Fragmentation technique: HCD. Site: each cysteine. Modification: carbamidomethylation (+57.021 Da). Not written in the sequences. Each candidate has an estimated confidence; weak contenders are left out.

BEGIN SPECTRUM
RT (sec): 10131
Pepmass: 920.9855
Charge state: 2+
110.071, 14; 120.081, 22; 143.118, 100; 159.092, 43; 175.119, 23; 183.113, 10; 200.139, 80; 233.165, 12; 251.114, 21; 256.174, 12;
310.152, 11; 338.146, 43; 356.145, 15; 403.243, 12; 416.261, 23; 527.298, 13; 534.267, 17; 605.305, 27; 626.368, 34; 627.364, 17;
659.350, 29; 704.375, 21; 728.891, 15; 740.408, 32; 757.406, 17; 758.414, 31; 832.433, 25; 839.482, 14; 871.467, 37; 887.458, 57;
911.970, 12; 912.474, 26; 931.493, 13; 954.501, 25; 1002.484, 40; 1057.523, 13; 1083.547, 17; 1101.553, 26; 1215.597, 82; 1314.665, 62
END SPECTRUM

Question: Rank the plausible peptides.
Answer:
- [+42.0106]-LWGKVNVDEVGGEALGR (almost certain, 99%)

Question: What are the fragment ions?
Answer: 1215.60 -> y12; 1314.67 -> y13; 887.46 -> y9; 159.09 -> W immonium; 1002.48 -> y10; 626.37 -> b5; 740.41 -> b6; 758.41 -> y8; 659.35 -> y7; 1101.55 -> y11; 912.47 -> precursor-NH3++; 954.50 -> b8; 416.26 -> y4; 175.12 -> y1; 1083.55 -> b9; 839.48 -> b7; 527.30 -> b4; 911.97 -> precursor-H2O++